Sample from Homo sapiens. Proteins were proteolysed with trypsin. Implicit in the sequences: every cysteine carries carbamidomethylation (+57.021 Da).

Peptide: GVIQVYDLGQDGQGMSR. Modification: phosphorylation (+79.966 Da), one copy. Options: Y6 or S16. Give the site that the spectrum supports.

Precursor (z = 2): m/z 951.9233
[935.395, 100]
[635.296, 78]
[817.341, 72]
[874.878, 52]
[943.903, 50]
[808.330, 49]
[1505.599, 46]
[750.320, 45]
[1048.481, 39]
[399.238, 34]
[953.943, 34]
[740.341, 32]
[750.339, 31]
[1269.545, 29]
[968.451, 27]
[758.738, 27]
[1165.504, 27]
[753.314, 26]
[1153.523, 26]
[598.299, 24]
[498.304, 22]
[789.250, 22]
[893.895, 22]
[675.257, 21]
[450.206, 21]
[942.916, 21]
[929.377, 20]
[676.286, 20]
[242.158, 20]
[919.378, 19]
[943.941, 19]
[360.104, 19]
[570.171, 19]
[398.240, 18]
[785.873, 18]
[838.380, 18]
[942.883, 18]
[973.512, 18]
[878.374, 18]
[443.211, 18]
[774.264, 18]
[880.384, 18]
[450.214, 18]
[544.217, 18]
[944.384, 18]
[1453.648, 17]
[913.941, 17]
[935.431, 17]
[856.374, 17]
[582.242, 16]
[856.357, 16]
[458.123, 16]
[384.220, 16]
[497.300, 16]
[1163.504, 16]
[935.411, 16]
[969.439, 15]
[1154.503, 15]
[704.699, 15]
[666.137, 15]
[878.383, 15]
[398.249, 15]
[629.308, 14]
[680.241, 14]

The observation of y6 at 635.296, y7 at 750.320 and y9 at 935.395 is consistent with Y6 and inconsistent with S16. GVIQVY(ph)DLGQDGQGMSR, modified at Y6.

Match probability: 0.99
Ions assigned:
398.240,b4
450.214,y4
497.300,b5
635.296,y6
740.341,b6
750.320,y7
753.314,y13++
808.330,y14-H2O++
817.341,y14++
878.374,y8
935.395,y9
942.916,precursor-H2O++
968.451,b8
1048.481,y10
1153.523,b10
1163.504,y11
1453.648,b13
1505.599,y13